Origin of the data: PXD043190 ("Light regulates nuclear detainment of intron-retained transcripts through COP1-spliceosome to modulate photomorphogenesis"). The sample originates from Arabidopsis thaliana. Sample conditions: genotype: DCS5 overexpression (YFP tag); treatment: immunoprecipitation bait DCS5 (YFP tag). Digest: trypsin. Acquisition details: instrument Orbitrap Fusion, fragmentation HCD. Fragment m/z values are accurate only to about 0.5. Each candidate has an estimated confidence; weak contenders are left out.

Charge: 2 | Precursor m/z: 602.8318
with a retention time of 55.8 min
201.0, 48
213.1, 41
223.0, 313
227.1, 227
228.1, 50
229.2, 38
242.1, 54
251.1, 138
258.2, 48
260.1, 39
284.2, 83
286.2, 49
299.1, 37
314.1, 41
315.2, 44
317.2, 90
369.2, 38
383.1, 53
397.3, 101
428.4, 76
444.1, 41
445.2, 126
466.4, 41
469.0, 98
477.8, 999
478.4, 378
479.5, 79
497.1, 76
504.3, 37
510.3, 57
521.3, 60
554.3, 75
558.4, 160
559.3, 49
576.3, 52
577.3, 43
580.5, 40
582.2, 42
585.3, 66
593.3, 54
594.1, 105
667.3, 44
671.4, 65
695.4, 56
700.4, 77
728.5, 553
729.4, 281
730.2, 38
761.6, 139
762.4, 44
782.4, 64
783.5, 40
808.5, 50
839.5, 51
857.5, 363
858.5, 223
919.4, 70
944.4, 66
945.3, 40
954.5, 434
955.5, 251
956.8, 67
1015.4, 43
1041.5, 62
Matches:
* YSPEGIIQGIK (99%)
Explained intensity: 59%
Peptide ends: one end was not made by the enzyme
Order taken from the database: Y1-S2, I10-K11
Ions assigned: a2+ = 223.0; y2-H2O+ = 242.1; b2+ = 251.1; y2+ = 260.1; y3+ = 317.2; y4+ = 445.2; y9-H2O++ = 469.0; y9++ = 477.8; y5+ = 558.4; y5+ isotope = 559.3; prec-H2O++ = 594.1; y6+ = 671.4; y7+ = 728.5; y7+ isotope = 729.4; y8-H2O+ = 839.5; y8+ = 857.5; y8+ isotope = 858.5; y9+ = 954.5; y9+ isotope = 955.5